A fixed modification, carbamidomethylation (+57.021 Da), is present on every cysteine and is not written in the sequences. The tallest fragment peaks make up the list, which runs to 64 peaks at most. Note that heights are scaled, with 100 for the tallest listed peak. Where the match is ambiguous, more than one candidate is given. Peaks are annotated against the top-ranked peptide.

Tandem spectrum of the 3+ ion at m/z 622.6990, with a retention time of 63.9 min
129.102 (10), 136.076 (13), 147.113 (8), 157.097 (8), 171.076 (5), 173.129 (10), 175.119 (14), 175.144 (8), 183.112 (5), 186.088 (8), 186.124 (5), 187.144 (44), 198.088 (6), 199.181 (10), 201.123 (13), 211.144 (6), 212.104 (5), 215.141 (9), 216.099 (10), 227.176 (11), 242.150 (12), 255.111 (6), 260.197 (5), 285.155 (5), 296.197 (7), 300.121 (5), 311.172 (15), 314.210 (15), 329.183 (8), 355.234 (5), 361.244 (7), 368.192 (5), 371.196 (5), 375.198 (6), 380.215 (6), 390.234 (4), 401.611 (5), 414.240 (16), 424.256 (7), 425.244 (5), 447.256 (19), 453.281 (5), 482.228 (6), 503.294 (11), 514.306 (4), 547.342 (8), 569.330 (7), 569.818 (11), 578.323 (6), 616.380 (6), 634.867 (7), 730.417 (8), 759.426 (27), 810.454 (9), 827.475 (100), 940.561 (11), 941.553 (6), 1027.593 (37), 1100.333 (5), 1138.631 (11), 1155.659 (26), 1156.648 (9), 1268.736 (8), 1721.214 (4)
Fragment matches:
y1 175.119
y3 375.198
y4 503.294
y5 616.380
y6 730.417
y7 827.475
y7^2+ 414.240
y8 940.561
y9 1027.593
y9^2+ 514.306
y10 1155.659
y10^2+ 578.323
y11 1268.736
y11^2+ 634.867
b2 157.097
b3 285.155
y7-NH3 810.454
y10-NH3 1138.631
y10-H2O^2+ 569.330
y10-NH3^2+ 569.818
a2 129.102
internal SL-CO 173.129
internal SL-H2O 183.112
internal GQ 186.088
internal QS-H2O 198.088
internal LL-CO 199.181
internal SL 201.123
internal LP 211.144
internal PN 212.104
internal QS 216.099
internal LL 227.176
internal LQ 242.150
internal SLL-H2O 296.197
internal QSL-H2O 311.172
internal SLL 314.210
internal QSL 329.183
internal LLQ 355.234
internal PNLK 453.281
Leading candidate: VGQSLLLQSLPNLKAER, probability 99%
Elemental formula: C82H144N24O25
Error: +0.9 ppm
Bond coverage: 12 of 16
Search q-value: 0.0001
Observed mass: 1865.075 Da
Order not shown by the fragments: V1-G2, S4-L6, A15-E16

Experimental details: Peptides were produced with trypsin as the protease. Instrument = Q Exactive; fragmentation = HCD.